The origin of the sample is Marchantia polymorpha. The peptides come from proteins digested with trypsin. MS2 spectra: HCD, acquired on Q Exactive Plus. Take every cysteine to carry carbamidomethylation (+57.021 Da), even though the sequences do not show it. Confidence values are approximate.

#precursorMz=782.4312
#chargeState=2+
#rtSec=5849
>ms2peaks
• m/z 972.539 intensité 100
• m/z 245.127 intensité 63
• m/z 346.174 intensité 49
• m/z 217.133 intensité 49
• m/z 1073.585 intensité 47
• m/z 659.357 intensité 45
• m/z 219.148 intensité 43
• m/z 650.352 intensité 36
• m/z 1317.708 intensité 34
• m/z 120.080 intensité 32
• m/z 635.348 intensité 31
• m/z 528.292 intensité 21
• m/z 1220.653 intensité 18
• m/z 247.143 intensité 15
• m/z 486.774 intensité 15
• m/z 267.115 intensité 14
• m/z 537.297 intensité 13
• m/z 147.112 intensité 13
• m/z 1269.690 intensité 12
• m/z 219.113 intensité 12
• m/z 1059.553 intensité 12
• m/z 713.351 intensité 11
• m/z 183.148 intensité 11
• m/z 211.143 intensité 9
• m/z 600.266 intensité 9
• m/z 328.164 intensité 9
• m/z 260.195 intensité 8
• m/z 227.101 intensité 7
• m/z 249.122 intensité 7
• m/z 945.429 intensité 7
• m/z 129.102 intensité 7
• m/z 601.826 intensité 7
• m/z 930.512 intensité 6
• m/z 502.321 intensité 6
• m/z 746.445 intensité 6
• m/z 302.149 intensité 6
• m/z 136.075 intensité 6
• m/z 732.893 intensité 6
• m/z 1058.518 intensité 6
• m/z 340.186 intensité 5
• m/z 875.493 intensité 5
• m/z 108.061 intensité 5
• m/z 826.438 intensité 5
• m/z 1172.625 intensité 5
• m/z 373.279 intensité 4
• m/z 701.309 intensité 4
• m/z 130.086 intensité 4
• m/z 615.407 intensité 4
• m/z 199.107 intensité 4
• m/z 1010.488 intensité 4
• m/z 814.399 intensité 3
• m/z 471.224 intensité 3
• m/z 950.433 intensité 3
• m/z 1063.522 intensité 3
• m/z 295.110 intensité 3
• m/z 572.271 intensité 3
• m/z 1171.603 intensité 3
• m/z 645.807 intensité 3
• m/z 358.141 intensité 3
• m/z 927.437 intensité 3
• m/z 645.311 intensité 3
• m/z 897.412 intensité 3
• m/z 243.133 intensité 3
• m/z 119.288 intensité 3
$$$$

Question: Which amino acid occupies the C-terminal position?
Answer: Residue: lysine (K).

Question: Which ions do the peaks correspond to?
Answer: 972.539 y8; 245.127 internal FP; 346.174 internal PFT; 217.133 internal FP-CO; 1073.585 y9; 659.357 y11^2; 219.148 a2; 650.352 y11-H2O^2; 1317.708 y11; 120.080 F immonium; 528.292 y9-H2O^2; 1220.653 y10; 247.143 b2; 486.774 y8^2; 537.297 y9^2; 147.112 y1; 713.351 internal PEMIEI; 600.266 internal PEMIE; 328.164 internal PFT-H2O; 260.195 y2; 227.101 internal PE; 249.122 internal FT; 129.102 y1-H2O; 601.826 y10-H2O^2; 502.321 y4; 746.445 y6; 732.893 y12^2; 875.493 y7; 373.279 y3; 130.086 y1-NH3; 615.407 y5; 199.107 internal TP; 471.224 internal PEMI; 572.271 internal PFTPE; 358.141 internal PEM; 243.133 internal IE

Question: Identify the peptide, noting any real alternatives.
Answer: VFPFTPEMIEILK (prob. 0.99)

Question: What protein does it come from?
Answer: Uncharacterized protein (AXG93_3468s1000, A0A176WIN3), residues 255 to 267; it is shared, with other genes numbering 1.